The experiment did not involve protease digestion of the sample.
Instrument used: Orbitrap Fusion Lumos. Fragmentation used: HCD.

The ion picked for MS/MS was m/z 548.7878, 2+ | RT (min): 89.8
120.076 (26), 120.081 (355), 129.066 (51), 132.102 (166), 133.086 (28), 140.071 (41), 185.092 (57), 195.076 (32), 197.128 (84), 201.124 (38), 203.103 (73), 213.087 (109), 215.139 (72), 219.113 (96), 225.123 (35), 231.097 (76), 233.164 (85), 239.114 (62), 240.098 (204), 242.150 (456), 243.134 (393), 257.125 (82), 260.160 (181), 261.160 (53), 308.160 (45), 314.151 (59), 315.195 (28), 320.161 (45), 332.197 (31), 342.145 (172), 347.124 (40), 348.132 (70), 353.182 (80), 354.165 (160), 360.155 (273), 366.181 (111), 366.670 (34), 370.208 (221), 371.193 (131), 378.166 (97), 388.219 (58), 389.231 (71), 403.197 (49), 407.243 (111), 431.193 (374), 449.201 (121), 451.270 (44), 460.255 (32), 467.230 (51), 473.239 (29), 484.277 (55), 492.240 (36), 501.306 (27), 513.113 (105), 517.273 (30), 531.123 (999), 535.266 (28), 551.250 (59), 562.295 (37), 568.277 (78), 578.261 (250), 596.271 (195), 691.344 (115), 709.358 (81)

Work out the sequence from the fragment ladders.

A precursor at m/z 548.7878 with charge 2+ means a neutral mass of 1095.561 Da.

The y ladder begins at 19.018 (water plus a proton) and is read from the C-terminus:
y1 132.102: +113.084 = L/I
y2 260.160: +128.058 = Q
y3 388.219: +128.059 = Q
y4 501.306: +113.087 = L/I
How far from the last y ion to MH+? 595.26 = a gap that this step does not resolve

From the N-terminus, the b series, with one proton (1.007) as its origin:
b2 231.097: +230.090 = possibly E + T, or M + V
b3 378.166: +147.069 = F
b4 449.201: +71.035 = A
b5 596.271: +147.070 = F
b6 709.358: +113.087 = L/I
The gap from the last b ion to the whole peptide (MH+, less water) is 369.20, which corresponds to a gap that this step does not resolve

Together the steps give {230.090}FAFLQQL, with each open stretch written as its mass. Any L could be I.

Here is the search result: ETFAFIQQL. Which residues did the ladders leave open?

230.090 = ET (calculated 230.090)
The peptide's calculated mass is 1095.560 Da.

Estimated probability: 99%
Ion assignments: 132.102 y1, 260.160 y2, 388.219 y3, 501.306 y4, 231.097 b2, 378.166 b3, 449.201 b4, 596.271 b5, 709.358 b6, 242.150 y2-H2O, 243.134 y2-NH3, 370.208 y3-H2O, 371.193 y3-NH3, 484.277 y4-NH3, 213.087 b2-H2O, 360.155 b3-H2O, 431.193 b4-H2O, 578.261 b5-H2O, 691.344 b6-H2O, 203.103 a2, 568.277 a5, 219.113 int FA, 233.164 int FI-CO, 257.125 int QQ, 261.160 int FI, 320.161 int TFA, 332.197 int AFI, 366.181 int FAF, 460.255 int AFIQ, 467.230 int TFAF, 517.273 int FIQQ, 120.081 immonium F